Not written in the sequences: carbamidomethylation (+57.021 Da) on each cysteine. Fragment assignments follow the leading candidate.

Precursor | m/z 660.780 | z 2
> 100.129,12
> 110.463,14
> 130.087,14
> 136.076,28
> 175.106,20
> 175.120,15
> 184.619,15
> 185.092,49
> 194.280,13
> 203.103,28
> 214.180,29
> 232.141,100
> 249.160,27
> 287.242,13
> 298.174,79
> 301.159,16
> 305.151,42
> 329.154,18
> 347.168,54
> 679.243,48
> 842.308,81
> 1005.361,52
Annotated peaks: 136.076 [imm(Y)], 175.106 [a2], 175.120 [y1], 185.092 [b2-H2O], 203.103 [b2], 232.141 [y2], 298.174 [b3-H2O], 329.154 [y3-H2O], 347.168 [y3], 679.243 [y6], 842.308 [y7], 1005.361 [y8]
Candidate: TTLYYGCDN[+0.9840]GR (0.99)
Modified residues: deamidation on N9
Elemental formula: C55H81N15O21S
Share of listed intensity explained: 75%
Neutral mass: 1319.545 Da
Order not shown by the fragments: G6-D8

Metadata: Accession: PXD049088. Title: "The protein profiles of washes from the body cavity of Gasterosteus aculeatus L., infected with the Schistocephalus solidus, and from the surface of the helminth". Species in the dataset: Gasterosteus aculeatus and Schistocephalus solidus. Experimental condition: setting: wild-caught, freshwater lake. Protease used: trypsin. Tandem mass spectra were obtained on Q Exactive HF-X.